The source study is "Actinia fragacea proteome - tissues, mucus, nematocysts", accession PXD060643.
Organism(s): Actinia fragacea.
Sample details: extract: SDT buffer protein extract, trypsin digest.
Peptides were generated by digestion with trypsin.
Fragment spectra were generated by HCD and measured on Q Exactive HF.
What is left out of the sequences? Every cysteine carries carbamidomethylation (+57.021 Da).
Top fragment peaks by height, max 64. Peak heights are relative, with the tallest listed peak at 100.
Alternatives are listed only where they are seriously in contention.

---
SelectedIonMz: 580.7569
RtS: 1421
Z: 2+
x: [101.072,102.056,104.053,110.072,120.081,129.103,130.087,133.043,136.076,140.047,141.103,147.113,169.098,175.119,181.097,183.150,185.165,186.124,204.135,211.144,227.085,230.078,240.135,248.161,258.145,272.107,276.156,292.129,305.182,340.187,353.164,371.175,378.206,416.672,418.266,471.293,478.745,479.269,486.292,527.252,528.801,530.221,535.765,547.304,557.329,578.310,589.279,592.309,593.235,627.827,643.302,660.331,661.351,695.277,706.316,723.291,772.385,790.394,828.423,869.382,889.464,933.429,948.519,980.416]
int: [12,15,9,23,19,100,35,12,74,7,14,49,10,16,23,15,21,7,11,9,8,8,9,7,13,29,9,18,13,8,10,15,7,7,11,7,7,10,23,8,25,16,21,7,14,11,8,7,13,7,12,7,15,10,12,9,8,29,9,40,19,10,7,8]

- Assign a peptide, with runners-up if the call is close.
  YQYICEER (fairly confident, 95%)

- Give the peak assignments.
  175.119 (y1) | 593.235 (y4) | 706.316 (y5) | 869.382 (y6) | 292.129 (b2) | 980.416 (y7-NH3) | 101.072 (immonium Q) | 102.056 (immonium E) | 133.043 (immonium C(cam)) | 136.076 (immonium Y)

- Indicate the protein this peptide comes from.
  Uncharacterized protein LOC116307407 (LOC116307407, A0A6P8J6K3, Actinia tenebrosa), residues 78 to 85.